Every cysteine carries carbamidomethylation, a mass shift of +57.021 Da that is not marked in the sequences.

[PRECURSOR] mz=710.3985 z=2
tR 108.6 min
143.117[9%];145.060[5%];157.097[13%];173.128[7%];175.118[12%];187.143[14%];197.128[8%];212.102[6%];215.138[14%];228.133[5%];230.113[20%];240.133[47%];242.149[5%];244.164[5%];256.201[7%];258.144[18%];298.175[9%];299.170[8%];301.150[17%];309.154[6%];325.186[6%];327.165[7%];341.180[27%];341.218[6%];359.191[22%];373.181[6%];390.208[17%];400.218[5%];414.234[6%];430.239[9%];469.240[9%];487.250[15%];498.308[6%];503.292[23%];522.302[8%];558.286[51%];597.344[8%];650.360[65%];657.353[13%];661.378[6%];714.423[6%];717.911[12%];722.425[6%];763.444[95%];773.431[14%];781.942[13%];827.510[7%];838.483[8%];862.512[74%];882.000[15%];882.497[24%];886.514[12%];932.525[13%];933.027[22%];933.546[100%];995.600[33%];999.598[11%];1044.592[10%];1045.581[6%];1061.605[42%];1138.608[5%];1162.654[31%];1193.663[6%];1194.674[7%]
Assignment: (carb)-TITQAVIFLNTR
Conf.: toss-up, 50%
Close rivals: (carb)-TITQAVIFINTR - toss-up, 50%
Leucine and isoleucine cannot be told apart here.
Neutral mass: 1418.782 Da
Annotated peaks under the best match:
y8 933.546
y6 763.444
y7 862.512
y5 650.360
b5 558.286
b2-H2O 240.133
y9 1061.605
y10 1162.654
b3-H2O 341.180
y4 503.292
b3 359.191
internal TQ 230.113
b2 258.144
y3 390.208
internal TQA 301.150
b4 487.250
internal IT 215.138
internal IT-CO 187.143
b6 657.353
y1 175.118
b4-H2O 469.240
internal IT-H2O 197.128
y9-H2O²⁺ 522.302
internal QAV 299.170
y3-NH3 373.181
internal TQ-H2O 212.102
internal ITQA 414.234
b1 145.060
internal TQAV 400.218
internal LN 228.133

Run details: The biological material was derived from Homo sapiens. The sample: strain: NB4; material: cells; medium: RPMI-1640; method: label-free nanoLC-MS/MS, Q Exactive, Top10 HCD. For these spectra the fragmentation method was HCD.